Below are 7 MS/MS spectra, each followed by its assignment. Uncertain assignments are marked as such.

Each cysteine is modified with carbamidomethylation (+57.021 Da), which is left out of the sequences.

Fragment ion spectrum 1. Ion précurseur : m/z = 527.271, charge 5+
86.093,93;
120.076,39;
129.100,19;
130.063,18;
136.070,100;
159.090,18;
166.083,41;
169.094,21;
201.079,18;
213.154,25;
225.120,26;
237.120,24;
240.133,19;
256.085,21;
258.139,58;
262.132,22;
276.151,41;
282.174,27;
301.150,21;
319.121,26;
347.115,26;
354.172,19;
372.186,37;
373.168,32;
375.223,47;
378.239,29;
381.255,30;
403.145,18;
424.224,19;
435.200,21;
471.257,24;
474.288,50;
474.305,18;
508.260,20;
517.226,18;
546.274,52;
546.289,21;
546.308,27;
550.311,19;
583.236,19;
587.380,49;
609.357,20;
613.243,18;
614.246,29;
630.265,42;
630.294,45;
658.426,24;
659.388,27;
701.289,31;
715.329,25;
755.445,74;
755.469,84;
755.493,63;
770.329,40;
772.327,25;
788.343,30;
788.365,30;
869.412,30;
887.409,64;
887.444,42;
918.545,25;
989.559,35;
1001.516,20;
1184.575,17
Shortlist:
  KEEENASVIDSAELQAYPALVVEK (0.90)
Explained intensity: 35%
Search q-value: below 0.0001
Source protein: DNA-dependent protein kinase catalytic subunit (PRKDC, P78527)
Species: Homo sapiens
Peak identities:
86.093,93 (?);
120.076,39 (?);
129.100,19 (?);
130.063,18 (?);
136.070,100 (?);
159.090,18 (?);
166.083,41 (?);
169.094,21 (?);
201.079,18 (?);
213.154,25 (?);
225.120,26 (?);
237.120,24 (?);
240.133,19 (b(2)-H2O);
256.085,21 (?);
258.139,58 (?);
262.132,22 (?);
276.151,41 (y(2));
282.174,27 (?);
301.150,21 (?);
319.121,26 (?);
347.115,26 (?);
354.172,19 (?);
372.186,37 (internal NASV);
373.168,32 (?);
375.223,47 (y(3));
378.239,29 (y(7)++);
381.255,30 (?);
403.145,18 (internal DSAE);
424.224,19 (?);
435.200,21 (b(8)-H2O++);
471.257,24 (?);
474.288,50 (y(4));
474.305,18 (?);
508.260,20 (?);
517.226,18 (?);
546.274,52 (?);
546.289,21 (?);
546.308,27 (?);
550.311,19 (y(10)-H2O++);
583.236,19 (?);
587.380,49 (y(5));
609.357,20 (internal PALVVE);
613.243,18 (b(5)-NH3);
614.246,29 (?);
630.265,42 (b(5));
630.294,45 (?);
658.426,24 (y(6));
659.388,27 (?);
701.289,31 (?);
715.329,25 (?);
755.445,74 (?);
755.469,84 (y(7));
755.493,63 (?);
770.329,40 (b(7)-H2O);
772.327,25 (?);
788.343,30 (b(7));
788.365,30 (?);
869.412,30 (b(8)-H2O);
887.409,64 (b(8));
887.444,42 (?);
918.545,25 (y(8));
989.559,35 (y(9));
1001.516,20 (?);
1184.575,17 (?)

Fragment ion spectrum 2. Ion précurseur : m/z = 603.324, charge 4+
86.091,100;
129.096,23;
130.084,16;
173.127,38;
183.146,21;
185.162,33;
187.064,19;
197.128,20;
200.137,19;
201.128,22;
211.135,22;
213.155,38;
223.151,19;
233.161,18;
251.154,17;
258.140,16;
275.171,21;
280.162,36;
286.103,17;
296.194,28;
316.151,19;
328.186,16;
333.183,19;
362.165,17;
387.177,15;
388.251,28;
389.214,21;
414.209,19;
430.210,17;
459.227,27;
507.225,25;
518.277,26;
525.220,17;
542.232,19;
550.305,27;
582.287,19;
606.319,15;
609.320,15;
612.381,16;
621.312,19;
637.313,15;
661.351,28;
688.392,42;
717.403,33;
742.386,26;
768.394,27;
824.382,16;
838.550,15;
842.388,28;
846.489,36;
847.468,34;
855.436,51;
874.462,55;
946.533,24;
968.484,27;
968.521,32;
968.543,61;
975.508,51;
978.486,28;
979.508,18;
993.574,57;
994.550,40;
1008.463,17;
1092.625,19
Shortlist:
  TVEFQHIIPISAVTGEGIEELK (0.90)
Explained intensity: 20%
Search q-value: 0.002
Source protein: GTP-binding protein 10 (GTPBP10, A4D1E9)
Species: Homo sapiens
Peak identities:
86.091,100 (?);
129.096,23 (?);
130.084,16 (y(1)-NH3);
173.127,38 (a(2));
183.146,21 (?);
185.162,33 (?);
187.064,19 (?);
197.128,20 (?);
200.137,19 (?);
201.128,22 (?);
211.135,22 (?);
213.155,38 (?);
223.151,19 (?);
233.161,18 (?);
251.154,17 (?);
258.140,16 (?);
275.171,21 (?);
280.162,36 (?);
286.103,17 (?);
296.194,28 (?);
316.151,19 (?);
328.186,16 (?);
333.183,19 (?);
362.165,17 (?);
387.177,15 (?);
388.251,28 (?);
389.214,21 (?);
414.209,19 (?);
430.210,17 (?);
459.227,27 (b(4)-H2O);
507.225,25 (?);
518.277,26 (y(4));
525.220,17 (?);
542.232,19 (?);
550.305,27 (?);
582.287,19 (?);
606.319,15 (?);
609.320,15 (?);
612.381,16 (?);
621.312,19 (?);
637.313,15 (?);
661.351,28 (?);
688.392,42 (y(6));
717.403,33 (?);
742.386,26 (?);
768.394,27 (?);
824.382,16 (?);
838.550,15 (?);
842.388,28 (?);
846.489,36 (?);
847.468,34 (?);
855.436,51 (b(7));
874.462,55 (y(8));
946.533,24 (?);
968.484,27 (?);
968.521,32 (b(8));
968.543,61 (?);
975.508,51 (y(9));
978.486,28 (?);
979.508,18 (?);
993.574,57 (?);
994.550,40 (?);
1008.463,17 (?);
1092.625,19 (?)

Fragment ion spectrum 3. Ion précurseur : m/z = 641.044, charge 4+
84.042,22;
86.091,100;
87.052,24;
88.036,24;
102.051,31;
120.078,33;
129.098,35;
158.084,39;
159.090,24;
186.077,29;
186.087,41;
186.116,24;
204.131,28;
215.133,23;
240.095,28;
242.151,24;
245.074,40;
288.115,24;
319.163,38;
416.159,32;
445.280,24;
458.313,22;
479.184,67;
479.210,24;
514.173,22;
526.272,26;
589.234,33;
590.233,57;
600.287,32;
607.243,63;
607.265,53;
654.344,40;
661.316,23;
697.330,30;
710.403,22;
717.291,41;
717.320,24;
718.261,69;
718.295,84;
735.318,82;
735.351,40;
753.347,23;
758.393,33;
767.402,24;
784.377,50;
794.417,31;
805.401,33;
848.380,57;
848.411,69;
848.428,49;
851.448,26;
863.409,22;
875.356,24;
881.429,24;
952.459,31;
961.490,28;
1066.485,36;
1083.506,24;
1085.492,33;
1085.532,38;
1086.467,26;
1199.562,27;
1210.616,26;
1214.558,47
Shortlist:
  NASNPLAHYDTTADEILQQCDGK (0.90)
Explained intensity: 32%
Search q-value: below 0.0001
Source protein: Cystathionine beta-synthase (CBS, P35520)
Species: Homo sapiens
Peak identities:
84.042,22 (?);
86.091,100 (?);
87.052,24 (?);
88.036,24 (?);
102.051,31 (?);
120.078,33 (?);
129.098,35 (?);
158.084,39 (?);
159.090,24 (?);
186.077,29 (?);
186.087,41 (b(2));
186.116,24 (?);
204.131,28 (y(2));
215.133,23 (?);
240.095,28 (y(4)++);
242.151,24 (?);
245.074,40 (?);
288.115,24 (?);
319.163,38 (y(3));
416.159,32 (?);
445.280,24 (?);
458.313,22 (?);
479.184,67 (y(4));
479.210,24 (?);
514.173,22 (?);
526.272,26 (?);
589.234,33 (y(5)-H2O);
590.233,57 (y(5)-NH3);
600.287,32 (?);
607.243,63 (y(5));
607.265,53 (?);
654.344,40 (?);
661.316,23 (?);
697.330,30 (internal PLAHYD);
710.403,22 (?);
717.291,41 (y(6)-H2O);
717.320,24 (?);
718.261,69 (?);
718.295,84 (y(6)-NH3);
735.318,82 (y(6));
735.351,40 (?);
753.347,23 (?);
758.393,33 (?);
767.402,24 (?);
784.377,50 (?);
794.417,31 (?);
805.401,33 (b(8));
848.380,57 (y(7));
848.411,69 (?);
848.428,49 (?);
851.448,26 (?);
863.409,22 (?);
875.356,24 (?);
881.429,24 (?);
952.459,31 (?);
961.490,28 (y(8));
1066.485,36 (?);
1083.506,24 (b(10));
1085.492,33 (?);
1085.532,38 (?);
1086.467,26 (?);
1199.562,27 (?);
1210.616,26 (?);
1214.558,47 (?)

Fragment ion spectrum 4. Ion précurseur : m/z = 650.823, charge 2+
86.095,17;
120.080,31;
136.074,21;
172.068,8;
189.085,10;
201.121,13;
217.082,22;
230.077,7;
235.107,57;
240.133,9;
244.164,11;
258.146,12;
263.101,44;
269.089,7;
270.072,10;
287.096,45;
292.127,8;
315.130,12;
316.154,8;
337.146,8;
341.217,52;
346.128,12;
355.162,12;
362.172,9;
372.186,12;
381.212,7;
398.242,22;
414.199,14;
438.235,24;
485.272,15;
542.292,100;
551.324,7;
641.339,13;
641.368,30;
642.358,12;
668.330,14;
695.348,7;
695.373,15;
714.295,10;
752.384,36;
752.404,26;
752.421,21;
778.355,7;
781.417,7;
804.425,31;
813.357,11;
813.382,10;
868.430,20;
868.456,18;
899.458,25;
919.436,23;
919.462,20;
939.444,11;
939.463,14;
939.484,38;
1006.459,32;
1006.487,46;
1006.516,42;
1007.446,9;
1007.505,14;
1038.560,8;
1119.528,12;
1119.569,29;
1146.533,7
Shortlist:
  DFVASIDATYAK (0.99)
Explained intensity: 25%
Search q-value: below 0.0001
Source protein: DNA replication licensing factor MCM3 (MCM3, P25205)
Species: Homo sapiens
Peak identities:
86.095,17 (imm L/I);
120.080,31 (imm F);
136.074,21 (imm Y);
172.068,8 (?);
189.085,10 (?);
201.121,13 (y(2)-NH3);
217.082,22 (?);
230.077,7 (?);
235.107,57 (a(2));
240.133,9 (internal VAS-H2O);
244.164,11 (?);
258.146,12 (internal VAS);
263.101,44 (b(2));
269.089,7 (?);
270.072,10 (?);
287.096,45 (?);
292.127,8 (?);
315.130,12 (?);
316.154,8 (internal SID);
337.146,8 (?);
341.217,52 (?);
346.128,12 (?);
355.162,12 (?);
362.172,9 (b(3));
372.186,12 (?);
381.212,7 (y(3));
398.242,22 (?);
414.199,14 (?);
438.235,24 (?);
485.272,15 (?);
542.292,100 (?);
551.324,7 (?);
641.339,13 (?);
641.368,30 (?);
642.358,12 (?);
668.330,14 (y(6));
695.348,7 (?);
695.373,15 (?);
714.295,10 (?);
752.384,36 (?);
752.404,26 (?);
752.421,21 (?);
778.355,7 (?);
781.417,7 (y(7));
804.425,31 (?);
813.357,11 (?);
813.382,10 (?);
868.430,20 (y(8));
868.456,18 (?);
899.458,25 (?);
919.436,23 (?);
919.462,20 (?);
939.444,11 (?);
939.463,14 (?);
939.484,38 (y(9));
1006.459,32 (?);
1006.487,46 (?);
1006.516,42 (?);
1007.446,9 (?);
1007.505,14 (?);
1038.560,8 (y(10));
1119.528,12 (?);
1119.569,29 (?);
1146.533,7 (?)

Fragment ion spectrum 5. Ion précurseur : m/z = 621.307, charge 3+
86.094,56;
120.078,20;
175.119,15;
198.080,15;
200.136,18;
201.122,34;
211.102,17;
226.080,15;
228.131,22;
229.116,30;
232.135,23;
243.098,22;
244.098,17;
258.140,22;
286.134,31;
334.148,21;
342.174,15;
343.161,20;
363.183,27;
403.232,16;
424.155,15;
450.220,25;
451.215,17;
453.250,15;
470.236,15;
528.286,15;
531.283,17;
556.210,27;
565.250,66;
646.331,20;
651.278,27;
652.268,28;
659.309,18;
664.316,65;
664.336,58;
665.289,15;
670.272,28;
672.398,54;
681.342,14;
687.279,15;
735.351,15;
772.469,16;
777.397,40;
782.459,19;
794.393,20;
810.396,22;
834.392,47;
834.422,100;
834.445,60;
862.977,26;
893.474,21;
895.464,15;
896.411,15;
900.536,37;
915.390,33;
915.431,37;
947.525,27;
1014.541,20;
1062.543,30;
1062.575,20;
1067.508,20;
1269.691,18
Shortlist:
  ENGADSILDLGLVDSSEK (0.90)
Explained intensity: 33%
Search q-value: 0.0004
Source protein: E3 ubiquitin-protein ligase UBR5 (UBR5, O95071)
Species: Homo sapiens
Peak identities:
86.094,56 (imm L/I);
120.078,20 (?);
175.119,15 (?);
198.080,15 (?);
200.136,18 (?);
201.122,34 (?);
211.102,17 (?);
226.080,15 (b(2)-H2O);
228.131,22 (?);
229.116,30 (?);
232.135,23 (?);
243.098,22 (?);
244.098,17 (?);
258.140,22 (y(2)-H2O);
286.134,31 (?);
334.148,21 (?);
342.174,15 (?);
343.161,20 (?);
363.183,27 (y(3));
403.232,16 (?);
424.155,15 (?);
450.220,25 (y(4));
451.215,17 (?);
453.250,15 (?);
470.236,15 (?);
528.286,15 (?);
531.283,17 (?);
556.210,27 (b(6)-H2O);
565.250,66 (y(5));
646.331,20 (?);
651.278,27 (?);
652.268,28 (?);
659.309,18 (?);
664.316,65 (y(6));
664.336,58 (?);
665.289,15 (?);
670.272,28 (b(7)-NH3);
672.398,54 (?);
681.342,14 (?);
687.279,15 (?);
735.351,15 (?);
772.469,16 (?);
777.397,40 (y(7));
782.459,19 (?);
794.393,20 (?);
810.396,22 (?);
834.392,47 (?);
834.422,100 (y(8));
834.445,60 (?);
862.977,26 (?);
893.474,21 (?);
895.464,15 (?);
896.411,15 (?);
900.536,37 (?);
915.390,33 (b(9));
915.431,37 (?);
947.525,27 (?);
1014.541,20 (?);
1062.543,30 (y(10));
1062.575,20 (?);
1067.508,20 (b(11)-H2O);
1269.691,18 (?)

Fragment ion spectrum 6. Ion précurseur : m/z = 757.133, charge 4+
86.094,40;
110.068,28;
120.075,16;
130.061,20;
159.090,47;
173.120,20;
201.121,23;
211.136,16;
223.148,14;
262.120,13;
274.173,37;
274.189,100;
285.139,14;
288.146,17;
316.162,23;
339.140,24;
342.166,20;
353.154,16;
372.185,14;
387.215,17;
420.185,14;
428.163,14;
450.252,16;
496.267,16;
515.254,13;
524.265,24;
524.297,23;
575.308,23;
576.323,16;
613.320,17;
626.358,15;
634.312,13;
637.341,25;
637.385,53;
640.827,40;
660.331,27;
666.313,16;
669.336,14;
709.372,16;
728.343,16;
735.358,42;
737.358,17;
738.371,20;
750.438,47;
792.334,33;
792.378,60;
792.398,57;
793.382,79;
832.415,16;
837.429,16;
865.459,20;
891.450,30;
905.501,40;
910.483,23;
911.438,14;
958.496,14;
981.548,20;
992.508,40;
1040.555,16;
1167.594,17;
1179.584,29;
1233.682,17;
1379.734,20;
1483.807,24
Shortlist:
  SSLVHLLCQNQVLGNPSWTVGCSVDVR (0.90)
Explained intensity: 31%
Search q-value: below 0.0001
Source protein: Rab-like protein 3 (RABL3, Q5HYI8)
Species: Homo sapiens
Peak identities:
86.094,40 (imm L/I);
110.068,28 (?);
120.075,16 (?);
130.061,20 (?);
159.090,47 (imm W);
173.120,20 (?);
201.121,23 (?);
211.136,16 (?);
223.148,14 (?);
262.120,13 (?);
274.173,37 (?);
274.189,100 (y(2));
285.139,14 (?);
288.146,17 (?);
316.162,23 (?);
339.140,24 (?);
342.166,20 (?);
353.154,16 (?);
372.185,14 (y(3)-NH3);
387.215,17 (?);
420.185,14 (?);
428.163,14 (?);
450.252,16 (?);
496.267,16 (?);
515.254,13 (?);
524.265,24 (internal HLLC);
524.297,23 (?);
575.308,23 (y(5));
576.323,16 (?);
613.320,17 (?);
626.358,15 (?);
634.312,13 (?);
637.341,25 (?);
637.385,53 (?);
640.827,40 (b(11)++);
660.331,27 (?);
666.313,16 (?);
669.336,14 (?);
709.372,16 (?);
728.343,16 (?);
735.358,42 (y(6));
737.358,17 (?);
738.371,20 (?);
750.438,47 (b(7));
792.334,33 (?);
792.378,60 (y(7));
792.398,57 (?);
793.382,79 (?);
832.415,16 (?);
837.429,16 (?);
865.459,20 (?);
891.450,30 (y(8));
905.501,40 (?);
910.483,23 (b(8));
911.438,14 (?);
958.496,14 (?);
981.548,20 (?);
992.508,40 (?);
1040.555,16 (?);
1167.594,17 (?);
1179.584,29 (?);
1233.682,17 (?);
1379.734,20 (b(12));
1483.807,24 (?)

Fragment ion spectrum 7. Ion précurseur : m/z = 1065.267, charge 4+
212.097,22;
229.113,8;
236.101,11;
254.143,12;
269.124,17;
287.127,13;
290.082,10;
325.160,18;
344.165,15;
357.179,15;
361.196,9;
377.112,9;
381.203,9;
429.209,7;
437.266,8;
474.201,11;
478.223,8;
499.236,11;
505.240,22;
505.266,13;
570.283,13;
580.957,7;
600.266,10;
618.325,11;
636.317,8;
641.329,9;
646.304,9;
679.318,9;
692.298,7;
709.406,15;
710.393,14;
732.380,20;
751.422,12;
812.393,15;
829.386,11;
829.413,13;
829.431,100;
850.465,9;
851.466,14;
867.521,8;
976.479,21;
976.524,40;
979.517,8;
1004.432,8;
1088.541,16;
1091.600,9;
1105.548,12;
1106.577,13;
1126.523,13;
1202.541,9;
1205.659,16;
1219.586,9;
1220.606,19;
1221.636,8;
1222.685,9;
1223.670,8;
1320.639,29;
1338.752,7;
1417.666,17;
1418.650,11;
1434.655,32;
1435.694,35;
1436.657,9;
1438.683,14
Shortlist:
  ANTLGPTLVQNLPSSVQTVCESWNNINTNEFPNIGSWR (0.60)
  something else (0.40)
Peak identities:
212.097,22 (?);
229.113,8 (?);
236.101,11 (?);
254.143,12 (?);
269.124,17 (b(3)-H2O);
287.127,13 (?);
290.082,10 (?);
325.160,18 (?);
344.165,15 (y(2)-NH3);
357.179,15 (?);
361.196,9 (y(2));
377.112,9 (internal CES);
381.203,9 (?);
429.209,7 (?);
437.266,8 (?);
474.201,11 (?);
478.223,8 (?);
499.236,11 (?);
505.240,22 (?);
505.266,13 (?);
570.283,13 (?);
580.957,7 (?);
600.266,10 (?);
618.325,11 (y(5));
636.317,8 (?);
641.329,9 (?);
646.304,9 (?);
679.318,9 (?);
692.298,7 (?);
709.406,15 (?);
710.393,14 (?);
732.380,20 (y(6));
751.422,12 (?);
812.393,15 (y(7)-NH3);
829.386,11 (?);
829.413,13 (?);
829.431,100 (y(7));
850.465,9 (b(9)-NH3);
851.466,14 (?);
867.521,8 (?);
976.479,21 (?);
976.524,40 (?);
979.517,8 (?);
1004.432,8 (?);
1088.541,16 (?);
1091.600,9 (b(11)-H2O);
1105.548,12 (y(9));
1106.577,13 (?);
1126.523,13 (?);
1202.541,9 (y(10)-NH3);
1205.659,16 (b(12)-NH3);
1219.586,9 (y(10));
1220.606,19 (?);
1221.636,8 (?);
1222.685,9 (b(12));
1223.670,8 (?);
1320.639,29 (y(11));
1338.752,7 (?);
1417.666,17 (y(12)-NH3);
1418.650,11 (?);
1434.655,32 (y(12));
1435.694,35 (?);
1436.657,9 (?);
1438.683,14 (?)

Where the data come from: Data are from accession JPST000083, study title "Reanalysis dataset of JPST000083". Sampled organism(s): Homo sapiens. Digestion enzyme: trypsin. Instrument: TripleTOF 5600.